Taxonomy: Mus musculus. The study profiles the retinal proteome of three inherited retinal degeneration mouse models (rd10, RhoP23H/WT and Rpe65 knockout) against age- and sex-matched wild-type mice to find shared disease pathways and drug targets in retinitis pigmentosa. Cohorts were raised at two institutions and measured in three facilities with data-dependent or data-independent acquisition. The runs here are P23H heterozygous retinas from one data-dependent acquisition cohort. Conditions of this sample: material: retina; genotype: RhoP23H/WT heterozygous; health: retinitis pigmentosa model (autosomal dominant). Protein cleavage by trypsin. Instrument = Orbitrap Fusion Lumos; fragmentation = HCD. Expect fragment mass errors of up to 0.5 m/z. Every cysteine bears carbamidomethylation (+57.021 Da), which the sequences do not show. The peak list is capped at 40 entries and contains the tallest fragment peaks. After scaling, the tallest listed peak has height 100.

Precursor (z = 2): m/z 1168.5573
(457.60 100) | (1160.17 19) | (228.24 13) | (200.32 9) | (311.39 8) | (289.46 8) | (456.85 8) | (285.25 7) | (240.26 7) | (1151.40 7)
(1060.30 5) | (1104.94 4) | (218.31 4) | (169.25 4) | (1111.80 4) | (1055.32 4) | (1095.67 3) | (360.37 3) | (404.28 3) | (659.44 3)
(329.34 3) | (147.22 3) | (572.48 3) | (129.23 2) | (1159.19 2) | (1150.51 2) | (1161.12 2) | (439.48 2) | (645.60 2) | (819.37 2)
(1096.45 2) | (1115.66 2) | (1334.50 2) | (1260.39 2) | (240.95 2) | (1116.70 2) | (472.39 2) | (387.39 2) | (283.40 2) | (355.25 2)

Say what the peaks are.
y1-18 (129.23), y1 (147.22), a2 or y2-18 (200.32), y2 (218.31), b2 (228.24), b3 (285.25), y3 (289.46), y4 (360.37), a4 (404.28), y5-18 (439.48), y5 (457.60), b5-17 (472.39), y6 (572.48), y7 (659.44), b9 (819.37), y22(2+) (1055.32), b23(2+) (1095.67), y23(2+) (1111.80)

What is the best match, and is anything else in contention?
NLGFGGGSEEKKEEGGTSDPAAAK, probability 99%

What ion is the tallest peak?
At m/z 457.60: y5, corresponding to the last 5 residues (PAAAK), charge 1+.

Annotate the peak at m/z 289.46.
At m/z 289.46: y3, corresponding to the last 3 residues (AAK), charge 1+.

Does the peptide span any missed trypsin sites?
2 missed: after K11 and K12.